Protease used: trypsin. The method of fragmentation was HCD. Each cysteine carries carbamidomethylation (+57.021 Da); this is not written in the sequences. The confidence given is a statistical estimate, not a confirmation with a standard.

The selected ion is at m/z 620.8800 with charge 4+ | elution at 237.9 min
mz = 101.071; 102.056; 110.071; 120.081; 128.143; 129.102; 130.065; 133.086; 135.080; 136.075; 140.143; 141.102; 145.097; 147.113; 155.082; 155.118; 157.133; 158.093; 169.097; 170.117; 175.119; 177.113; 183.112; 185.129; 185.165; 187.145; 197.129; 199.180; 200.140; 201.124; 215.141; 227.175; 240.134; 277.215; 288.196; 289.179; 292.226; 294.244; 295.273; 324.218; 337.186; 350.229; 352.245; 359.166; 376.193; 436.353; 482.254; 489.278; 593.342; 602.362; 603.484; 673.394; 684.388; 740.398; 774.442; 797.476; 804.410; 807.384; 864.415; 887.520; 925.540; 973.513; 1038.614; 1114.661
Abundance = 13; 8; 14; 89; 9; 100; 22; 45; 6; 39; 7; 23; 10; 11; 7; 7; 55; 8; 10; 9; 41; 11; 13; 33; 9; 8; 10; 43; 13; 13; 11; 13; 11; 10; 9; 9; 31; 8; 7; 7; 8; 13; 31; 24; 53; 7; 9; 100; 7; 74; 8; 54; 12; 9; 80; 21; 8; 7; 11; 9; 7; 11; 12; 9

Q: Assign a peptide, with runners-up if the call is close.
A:
1. LALEKELQISLKQVLTALLNSR - 0.90

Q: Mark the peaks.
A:
489.278: y4
774.442: y7
602.362: y5
157.133: a2
673.394: y6
376.193: y3
199.180: internal LL-CO
175.119: y1
185.129: b2
359.166: y3-NH3
797.476: b7
183.112: internal IS-H2O
227.175: internal LL
101.071: Q immonium
201.124: internal IS
684.388: b6
1038.614: b9
215.141: internal LT
197.129: internal LT-H2O
887.520: y8
1114.661: y10
158.093: y1-NH3
187.145: internal LT-CO
102.056: E immonium
925.540: b8

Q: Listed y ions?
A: y1, y3, y4, y5, y6, y7, y8 and y10.